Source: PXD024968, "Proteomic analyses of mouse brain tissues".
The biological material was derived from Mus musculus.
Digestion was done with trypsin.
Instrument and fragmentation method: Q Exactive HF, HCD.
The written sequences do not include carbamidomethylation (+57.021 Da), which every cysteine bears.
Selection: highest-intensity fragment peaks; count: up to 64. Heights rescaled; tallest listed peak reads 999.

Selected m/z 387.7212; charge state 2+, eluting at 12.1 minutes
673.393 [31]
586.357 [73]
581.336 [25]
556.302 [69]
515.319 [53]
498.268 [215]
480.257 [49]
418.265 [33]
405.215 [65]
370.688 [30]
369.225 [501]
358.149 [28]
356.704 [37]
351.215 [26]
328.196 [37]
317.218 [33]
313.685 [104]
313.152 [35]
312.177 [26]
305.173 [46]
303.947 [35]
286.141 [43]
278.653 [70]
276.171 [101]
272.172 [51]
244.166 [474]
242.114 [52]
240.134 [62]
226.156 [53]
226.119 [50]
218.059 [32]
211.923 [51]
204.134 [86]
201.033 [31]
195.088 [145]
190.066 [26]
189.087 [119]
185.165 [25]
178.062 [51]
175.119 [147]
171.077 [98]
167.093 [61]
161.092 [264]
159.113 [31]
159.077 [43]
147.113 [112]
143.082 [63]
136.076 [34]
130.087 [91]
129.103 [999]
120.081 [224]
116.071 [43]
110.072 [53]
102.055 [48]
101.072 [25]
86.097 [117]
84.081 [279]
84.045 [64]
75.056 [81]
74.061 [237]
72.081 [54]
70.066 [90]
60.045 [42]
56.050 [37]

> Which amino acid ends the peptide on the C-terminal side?
K, lysine.

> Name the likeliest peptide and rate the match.
TSATAVPK
ID confidence: 0.99

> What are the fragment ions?
y1 147.113; y2 244.166; y5 515.319; y6 586.357; y7 673.393; b2 189.087; y1-H2O 129.103; y1-NH3 130.087; y2-H2O 226.156; y7-H2O++ 328.196; b2-H2O 171.077; b3-H2O 242.114; a1 74.061; a2 161.092; immonium S 60.045; immonium P 70.066; immonium V 72.081; immonium K-NH3 84.081

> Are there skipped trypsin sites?
The peptide contains none.

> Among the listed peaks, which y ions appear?
y1, y2, y5, y6 and y7.